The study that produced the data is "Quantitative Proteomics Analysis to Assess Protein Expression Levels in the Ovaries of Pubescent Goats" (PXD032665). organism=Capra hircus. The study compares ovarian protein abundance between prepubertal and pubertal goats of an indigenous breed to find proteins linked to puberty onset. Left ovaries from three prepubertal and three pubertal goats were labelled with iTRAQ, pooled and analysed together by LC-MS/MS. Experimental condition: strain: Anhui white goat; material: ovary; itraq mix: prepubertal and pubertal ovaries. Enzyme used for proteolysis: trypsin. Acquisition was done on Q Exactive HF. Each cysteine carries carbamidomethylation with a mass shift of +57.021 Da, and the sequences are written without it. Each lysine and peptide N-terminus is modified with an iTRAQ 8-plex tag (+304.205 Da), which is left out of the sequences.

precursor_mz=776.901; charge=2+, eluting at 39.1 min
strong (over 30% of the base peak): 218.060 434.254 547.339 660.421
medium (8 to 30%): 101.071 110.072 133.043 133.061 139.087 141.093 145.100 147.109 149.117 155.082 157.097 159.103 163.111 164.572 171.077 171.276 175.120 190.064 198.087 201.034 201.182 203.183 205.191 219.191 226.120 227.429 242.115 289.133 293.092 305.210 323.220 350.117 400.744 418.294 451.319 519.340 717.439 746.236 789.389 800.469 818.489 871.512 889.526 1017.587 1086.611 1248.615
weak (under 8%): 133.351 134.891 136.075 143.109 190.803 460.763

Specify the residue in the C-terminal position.
N (asparagine).

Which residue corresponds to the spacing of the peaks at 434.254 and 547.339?
Peak-to-peak difference 113.085; matches leucine or isoleucine (L/I), residue mass 113.084.

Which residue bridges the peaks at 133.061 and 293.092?
The spacing comes out at 160.031. That corresponds to cysteine (C) with carbamidomethylation, residue mass 160.031.

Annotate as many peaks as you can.
101.071 = Q immonium, 133.043 = C(cam) immonium, 133.061 = y1, 293.092 = y2, 305.210 = cleaved tag, 350.117 = y3, 434.254 = b1, 519.340 = a2, 547.339 = b2, 660.421 = b3, 717.439 = b4, 800.469 = b5-H2O, 818.489 = b5, 871.512 = b6-H2O, 889.526 = b6, 1017.587 = b7, 1086.611 = b8-H2O

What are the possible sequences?
EILGTAQSVGCN (99%)

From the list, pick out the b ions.
b1, b2, b3, b4, b5, b6 and b7.

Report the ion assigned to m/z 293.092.
m/z 293.092 is assigned as y2, that is, the last 2 residues (CN), charge 1+.

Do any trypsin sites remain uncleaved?
Missed cleavages: none.

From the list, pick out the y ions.
y1, y2 and y3.